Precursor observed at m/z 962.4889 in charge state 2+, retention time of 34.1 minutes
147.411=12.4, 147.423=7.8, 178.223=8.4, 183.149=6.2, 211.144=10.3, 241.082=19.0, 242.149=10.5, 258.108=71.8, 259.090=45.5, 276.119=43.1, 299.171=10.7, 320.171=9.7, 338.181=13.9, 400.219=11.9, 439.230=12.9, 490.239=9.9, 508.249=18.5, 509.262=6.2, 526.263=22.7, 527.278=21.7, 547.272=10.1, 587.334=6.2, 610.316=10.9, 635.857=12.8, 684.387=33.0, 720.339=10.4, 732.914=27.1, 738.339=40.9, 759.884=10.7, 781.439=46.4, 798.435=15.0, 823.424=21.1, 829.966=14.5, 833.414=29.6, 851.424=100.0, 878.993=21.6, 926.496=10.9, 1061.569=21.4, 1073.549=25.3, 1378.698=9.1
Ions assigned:
183.149  internal IP-CO
211.144  internal IP
242.149  internal IQ
258.108  y_2-H2O
259.090  y_2-NH3
276.119  y_2
299.171  internal GIQ
320.171  b_3-H2O
338.181  b_3
400.219  internal QTGI
439.230  b_4
508.249  b_5-H2O
526.263  b_5
527.278  internal PLSTQ
547.272  y_5
720.339  b_7-H2O
738.339  b_7
759.884  b_15-NH3^2
823.424  a_8
833.414  b_8-H2O
851.424  b_8
1061.569  b_10
1073.549  y_10
Ranking:
- ISHTSPDIPLSTQTGIQE (fairly confident, 90%)
Molecular formula: C82H134N22O31; Calculated mass: 1922.9585 Da; Backbone bonds with an ion: 8 of 17

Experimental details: Recorded for this sample: run type: standard; material: synthetic tryptic peptide pool. The peptide ions were fragmented by HCD; the mass spectrometer was Orbitrap Fusion ETD. The peptides are synthetic standards.